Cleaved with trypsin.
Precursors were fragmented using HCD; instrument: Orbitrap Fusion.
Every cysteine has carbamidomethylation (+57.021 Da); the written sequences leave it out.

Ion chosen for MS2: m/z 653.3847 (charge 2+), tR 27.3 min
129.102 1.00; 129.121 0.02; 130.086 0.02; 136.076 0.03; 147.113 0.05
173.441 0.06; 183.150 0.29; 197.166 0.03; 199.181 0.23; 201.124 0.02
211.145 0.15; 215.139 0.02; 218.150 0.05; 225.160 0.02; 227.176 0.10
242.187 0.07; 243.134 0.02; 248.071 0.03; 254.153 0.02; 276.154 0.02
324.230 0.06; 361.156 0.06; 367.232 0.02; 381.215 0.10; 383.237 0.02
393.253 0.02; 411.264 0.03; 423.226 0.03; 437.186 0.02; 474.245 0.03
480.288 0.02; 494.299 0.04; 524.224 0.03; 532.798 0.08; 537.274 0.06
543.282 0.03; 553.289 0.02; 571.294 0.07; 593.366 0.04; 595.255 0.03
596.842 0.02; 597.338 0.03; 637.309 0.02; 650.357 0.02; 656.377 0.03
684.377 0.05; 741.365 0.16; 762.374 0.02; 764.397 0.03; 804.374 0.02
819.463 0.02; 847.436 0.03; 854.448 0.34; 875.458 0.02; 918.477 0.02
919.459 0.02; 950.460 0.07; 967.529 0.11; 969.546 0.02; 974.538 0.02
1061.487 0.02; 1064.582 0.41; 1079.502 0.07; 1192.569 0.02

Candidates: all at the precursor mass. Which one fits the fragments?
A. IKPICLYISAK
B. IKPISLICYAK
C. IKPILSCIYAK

C.

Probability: 99%
Ions assigned: [(129.10, "y1-H2O"), (1064.58, "y9"), (854.45, "y7"), (741.37, "y6"), (967.53, "y8"), (381.22, "y3"), (532.80, "y9^2"), (571.29, "int. PILSC"), (242.19, "b2"), (361.16, "int. LSC"), (324.23, "int. PIL"), (684.38, "int. PILSCI"), (147.11, "y1"), (218.15, "y2"), (494.30, "y4"), (411.26, "int. PILS"), (597.34, "y10^2 isotope"), (136.08, "imm. Y"), (596.84, "y10^2"), (637.31, "y5-NH3"), (201.12, "y2-NH3"), (225.16, "b2-NH3"), (130.09, "y1-NH3"), (437.19, "int. CIY")]
Further peaks fit a co-eluting peptide: LLEGENINFEK [z=2] - b2 227.18, y2 276.15, y3 423.23, y5 650.36, y6 764.40, y8 950.46, y9 1079.50